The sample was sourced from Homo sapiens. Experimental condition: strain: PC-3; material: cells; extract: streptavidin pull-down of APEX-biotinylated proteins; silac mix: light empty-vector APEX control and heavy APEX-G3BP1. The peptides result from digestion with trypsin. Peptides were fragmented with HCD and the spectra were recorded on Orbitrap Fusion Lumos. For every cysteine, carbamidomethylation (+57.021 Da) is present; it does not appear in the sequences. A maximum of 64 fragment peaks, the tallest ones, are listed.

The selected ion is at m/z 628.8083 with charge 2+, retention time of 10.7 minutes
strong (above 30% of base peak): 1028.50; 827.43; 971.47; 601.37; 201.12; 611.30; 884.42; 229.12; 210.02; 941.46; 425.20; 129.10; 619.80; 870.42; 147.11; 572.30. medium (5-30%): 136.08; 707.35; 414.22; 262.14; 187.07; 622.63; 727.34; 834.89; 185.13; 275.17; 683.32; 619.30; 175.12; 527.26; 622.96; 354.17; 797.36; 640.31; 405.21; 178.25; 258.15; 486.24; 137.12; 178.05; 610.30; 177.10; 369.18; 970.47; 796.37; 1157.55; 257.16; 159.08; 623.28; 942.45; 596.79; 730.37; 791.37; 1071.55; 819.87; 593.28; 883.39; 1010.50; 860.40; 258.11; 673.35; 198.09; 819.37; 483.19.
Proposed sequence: VESGGPGTSAASAR(+10)
Probability: 99%
Precursor mass error: -0.9 ppm | Matched intensity: 31% | Backbone bonds with an ion: 8 of 13 | Precursor neutral mass: 1255.602 Da
Interpreted peaks: 1028.50 (y12) | 827.43 (y9) | 201.12 (a2) | 229.12 (b2) | 941.46 (y11) | 619.80 (precursor-H2O++) | 572.30 (y6) | 414.22 (y9++) | 185.13 (y1) | 405.21 (y9-H2O++) | 1157.55 (y13) | 730.37 (y8) | 1010.50 (y12-H2O) | 673.35 (y7)